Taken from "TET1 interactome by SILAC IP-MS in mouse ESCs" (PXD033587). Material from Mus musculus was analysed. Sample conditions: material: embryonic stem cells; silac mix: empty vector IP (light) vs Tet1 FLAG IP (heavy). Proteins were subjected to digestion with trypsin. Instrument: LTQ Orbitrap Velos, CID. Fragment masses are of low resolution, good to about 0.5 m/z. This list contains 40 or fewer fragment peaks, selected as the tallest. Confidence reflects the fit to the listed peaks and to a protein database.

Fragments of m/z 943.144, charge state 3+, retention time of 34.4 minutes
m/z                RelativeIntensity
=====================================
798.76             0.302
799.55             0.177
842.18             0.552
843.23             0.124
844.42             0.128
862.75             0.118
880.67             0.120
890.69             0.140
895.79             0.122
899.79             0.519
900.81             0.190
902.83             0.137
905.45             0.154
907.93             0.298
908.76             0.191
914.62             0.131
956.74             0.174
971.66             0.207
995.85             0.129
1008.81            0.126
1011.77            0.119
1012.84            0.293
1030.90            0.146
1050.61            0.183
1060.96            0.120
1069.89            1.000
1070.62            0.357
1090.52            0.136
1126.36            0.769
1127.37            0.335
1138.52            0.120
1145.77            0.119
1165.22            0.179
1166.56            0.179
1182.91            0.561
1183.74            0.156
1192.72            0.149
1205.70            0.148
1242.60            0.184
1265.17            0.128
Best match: DGSGFLINLIDSPGHVDFSSEVTAALR[+10.0083]
ID confidence: 90%
Could also be: none in contention
Modified residues: a heavy SILAC label on R27
Molecular formula: C118[13C]6H193N29[15N]4O42
Monoisotopic mass: 2826.4064 Da
Protein match: Elongation factor 2 (Eef2, P58252)
Precursor neutral mass: 2826.410 Da
Residues whose order the peaks leave open: D1-F5, P13-V16, F18-R27
Peak identities:
- y15(2+), 798.76
- y16(2+), 842.18
- y17(2+), 899.79
- y19(2+), 1012.84
- y20(2+), 1069.89
- y10, 1090.52
- y21(2+), 1126.36
- b11, 1145.77
- y22(2+), 1182.91
- y11, 1205.70